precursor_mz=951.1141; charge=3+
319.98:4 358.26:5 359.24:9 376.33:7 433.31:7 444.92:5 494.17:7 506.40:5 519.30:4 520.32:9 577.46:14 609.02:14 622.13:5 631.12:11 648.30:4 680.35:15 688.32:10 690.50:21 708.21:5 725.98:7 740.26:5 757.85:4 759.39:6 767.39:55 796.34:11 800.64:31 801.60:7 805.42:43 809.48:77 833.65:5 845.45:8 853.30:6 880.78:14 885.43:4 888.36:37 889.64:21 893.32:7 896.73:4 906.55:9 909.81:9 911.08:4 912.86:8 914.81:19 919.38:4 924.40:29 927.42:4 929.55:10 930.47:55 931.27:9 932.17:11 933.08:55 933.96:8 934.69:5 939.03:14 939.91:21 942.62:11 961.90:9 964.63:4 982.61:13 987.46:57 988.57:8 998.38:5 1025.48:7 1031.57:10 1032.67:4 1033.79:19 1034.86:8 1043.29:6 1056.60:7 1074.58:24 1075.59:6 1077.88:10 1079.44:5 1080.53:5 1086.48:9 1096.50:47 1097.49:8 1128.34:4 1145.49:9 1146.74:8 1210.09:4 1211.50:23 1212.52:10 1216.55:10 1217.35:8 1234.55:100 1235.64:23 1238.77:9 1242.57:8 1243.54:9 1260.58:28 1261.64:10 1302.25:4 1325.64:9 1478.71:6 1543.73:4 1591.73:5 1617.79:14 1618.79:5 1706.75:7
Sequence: (+229.16)-NSQEAEVSC(+57.02)PFIDNTYSC(+57.02)SGK(+229.16)
Confidence: 99%
Modifications: a TMT 6/10/11-plex tag on the N-terminus, carbamidomethylation on C9, carbamidomethylation on C18 and a TMT 6/10/11-plex tag on K21; Theoretical neutral mass: 2850.3206 Da; Error: -0.0 ppm; Intensity explained: 60%; Bonds covered: 17 of 20; Species: Homo sapiens; Stretches of unproven order: N1-S2, Q3-E4, P10-F11
Explained peaks: 358.26 is y_1-18, 359.24 is y_1-17, 376.33 is y_1, 433.31 is y_2, 520.32 is y_3, 680.35 is y_4, 688.32 is b_4, 759.39 is b_5, 767.39 is y_5, 796.34 is b_12(2+), 809.48 is y_12(2+), 888.36 is b_6, 889.64 is y_13(2+), 911.08 is b_14(2+), 924.40 is y_14-17(2+) or y_14-18(2+), 930.47 is y_6, 931.27 is y_6+i, 933.08 is y_14(2+), 961.90 is b_15(2+), 982.61 is y_15(2+), 987.46 is b_7, 988.57 is b_7+i, 1031.57 is y_7, 1032.67 is y_7+i, 1056.60 is b_8-18, 1074.58 is b_8, 1075.59 is b_8+i, 1086.48 is b_17(2+), 1145.49 is y_8, 1210.09 is b_19(2+), 1211.50 is y_19(2+), 1216.55 is b_9-18, 1234.55 is b_9, 1235.64 is b_9+i, 1238.77 is b_20(2+), 1242.57 is y_9-18, 1243.54 is y_9-17, 1260.58 is y_9, 1261.64 is y_9+i, 1478.71 is b_11, 1591.73 is b_12, 1617.79 is y_12, 1618.79 is y_12+i, 1706.75 is b_13

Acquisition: organism=Homo sapiens. Sample details: fraction: 17. Enzyme: trypsin. Recorded with CID fragmentation (instrument: Orbitrap Fusion Lumos). Low-resolution MS/MS; allow 0.5 m/z on fragment masses.